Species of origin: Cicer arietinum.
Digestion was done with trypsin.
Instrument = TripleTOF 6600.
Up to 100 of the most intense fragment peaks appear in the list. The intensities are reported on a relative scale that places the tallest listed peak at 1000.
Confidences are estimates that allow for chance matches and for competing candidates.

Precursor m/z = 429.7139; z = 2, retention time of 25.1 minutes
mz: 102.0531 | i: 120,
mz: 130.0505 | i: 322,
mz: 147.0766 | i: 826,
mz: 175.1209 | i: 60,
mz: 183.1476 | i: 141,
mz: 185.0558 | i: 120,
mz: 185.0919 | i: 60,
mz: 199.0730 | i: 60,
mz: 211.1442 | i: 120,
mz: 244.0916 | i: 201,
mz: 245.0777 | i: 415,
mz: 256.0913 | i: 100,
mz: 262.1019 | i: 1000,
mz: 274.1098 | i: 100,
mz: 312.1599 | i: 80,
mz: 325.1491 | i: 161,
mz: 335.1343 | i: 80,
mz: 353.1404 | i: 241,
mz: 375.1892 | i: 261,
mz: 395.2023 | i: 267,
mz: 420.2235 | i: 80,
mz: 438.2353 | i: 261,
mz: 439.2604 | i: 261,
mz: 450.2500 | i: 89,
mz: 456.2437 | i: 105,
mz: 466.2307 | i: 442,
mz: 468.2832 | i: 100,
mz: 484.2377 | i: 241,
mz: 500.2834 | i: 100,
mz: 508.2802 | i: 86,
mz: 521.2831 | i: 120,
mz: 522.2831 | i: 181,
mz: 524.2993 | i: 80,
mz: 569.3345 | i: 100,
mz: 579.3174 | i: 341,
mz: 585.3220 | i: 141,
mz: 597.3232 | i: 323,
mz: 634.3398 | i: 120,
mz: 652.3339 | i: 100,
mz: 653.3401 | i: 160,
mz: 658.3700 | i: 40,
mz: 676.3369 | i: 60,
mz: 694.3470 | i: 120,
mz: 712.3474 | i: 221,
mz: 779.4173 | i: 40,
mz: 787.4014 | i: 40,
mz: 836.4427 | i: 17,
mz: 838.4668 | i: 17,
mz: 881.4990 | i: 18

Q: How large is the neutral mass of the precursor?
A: 857.413 Da [(m/z − 1.00728) × 2].

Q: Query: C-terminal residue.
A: Glutamine, symbol Q.

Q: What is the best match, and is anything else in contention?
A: EGSPLLDQ
Probability: 95%

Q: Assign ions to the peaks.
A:
y2: 262.1019
y1: 147.0766
b5-H2O: 466.2307
y2-NH3: 245.0777
b6-H2O: 579.3174
b6: 597.3232
y1-NH3: 130.0505
y3: 375.1892
b4-H2O: 353.1404
b5: 484.2377
b7: 712.3474
y2-H2O: 244.0916
internal-PL-CO: 183.1476
y5: 585.3220
a1: 102.0531
internal-PL: 211.1442
a5: 456.2437
b3-H2O: 256.0913
internal-SP: 185.0919

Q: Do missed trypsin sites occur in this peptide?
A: Zero.

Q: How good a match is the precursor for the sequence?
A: The m/z calculates to 429.7138, so the error is +0.2 ppm.

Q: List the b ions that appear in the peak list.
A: b5, b6 and b7.